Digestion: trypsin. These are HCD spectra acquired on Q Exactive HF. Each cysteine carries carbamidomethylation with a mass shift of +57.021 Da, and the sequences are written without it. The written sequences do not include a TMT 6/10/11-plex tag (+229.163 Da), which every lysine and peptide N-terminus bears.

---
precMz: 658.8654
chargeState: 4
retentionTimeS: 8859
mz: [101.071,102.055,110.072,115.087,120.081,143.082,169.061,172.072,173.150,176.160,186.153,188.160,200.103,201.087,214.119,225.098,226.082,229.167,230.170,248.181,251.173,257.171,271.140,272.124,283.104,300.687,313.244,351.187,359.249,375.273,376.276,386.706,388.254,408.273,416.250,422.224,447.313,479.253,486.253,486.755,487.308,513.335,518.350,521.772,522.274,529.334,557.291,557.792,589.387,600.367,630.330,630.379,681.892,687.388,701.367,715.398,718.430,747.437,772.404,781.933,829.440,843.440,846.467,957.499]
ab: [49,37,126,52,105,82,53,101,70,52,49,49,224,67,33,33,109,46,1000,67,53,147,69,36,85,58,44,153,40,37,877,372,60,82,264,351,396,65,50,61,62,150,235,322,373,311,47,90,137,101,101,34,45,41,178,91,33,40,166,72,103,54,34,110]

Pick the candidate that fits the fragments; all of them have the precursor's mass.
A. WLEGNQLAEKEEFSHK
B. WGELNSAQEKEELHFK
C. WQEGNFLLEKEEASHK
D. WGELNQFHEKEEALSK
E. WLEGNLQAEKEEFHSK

A, namely WLEGNQLAEKEEFSHK. Tally of matched b and y ions: 13 for A, 4 for B, 6 for C, 5 for D and 10 for E.

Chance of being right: 99%
Annotated peaks:
Q immonium	101.071
E immonium	102.055
H immonium	110.072
F immonium	120.081
tag ion	230.170
y(2)++	257.171
y(3)++	300.687
y(1)-NH3	359.249
y(1)	376.276
a(1)	388.254
b(1)	416.250
y(2)	513.335
b(2)	529.334
y(3)	600.367
a(3)	630.379
y(7)++	681.892
int. AEKE	687.388
b(4)	715.398
y(4)	747.437
y(9)++	781.933
b(5)	829.440
b(6)	957.499